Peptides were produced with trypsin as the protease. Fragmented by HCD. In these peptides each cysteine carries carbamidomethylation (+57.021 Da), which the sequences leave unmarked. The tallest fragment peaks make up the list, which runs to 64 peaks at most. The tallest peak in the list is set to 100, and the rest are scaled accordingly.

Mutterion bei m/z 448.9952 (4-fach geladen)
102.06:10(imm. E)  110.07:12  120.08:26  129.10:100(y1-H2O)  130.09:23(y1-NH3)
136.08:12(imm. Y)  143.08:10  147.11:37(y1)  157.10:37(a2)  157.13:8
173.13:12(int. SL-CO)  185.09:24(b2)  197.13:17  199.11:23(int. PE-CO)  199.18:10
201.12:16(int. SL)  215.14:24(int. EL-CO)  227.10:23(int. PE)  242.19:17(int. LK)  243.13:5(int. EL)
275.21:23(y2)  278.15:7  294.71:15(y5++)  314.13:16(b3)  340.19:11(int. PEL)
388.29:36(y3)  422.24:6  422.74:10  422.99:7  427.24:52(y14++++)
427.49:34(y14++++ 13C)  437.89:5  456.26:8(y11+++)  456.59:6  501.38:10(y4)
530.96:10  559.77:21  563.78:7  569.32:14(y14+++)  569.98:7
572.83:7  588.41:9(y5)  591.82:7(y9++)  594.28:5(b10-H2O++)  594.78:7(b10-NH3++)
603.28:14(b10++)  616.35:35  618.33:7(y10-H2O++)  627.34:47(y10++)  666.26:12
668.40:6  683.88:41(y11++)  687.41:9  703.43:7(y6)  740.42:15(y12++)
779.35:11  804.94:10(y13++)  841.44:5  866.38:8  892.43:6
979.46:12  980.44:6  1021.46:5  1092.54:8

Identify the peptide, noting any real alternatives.
SPELLARYCDSLLKK (0.99)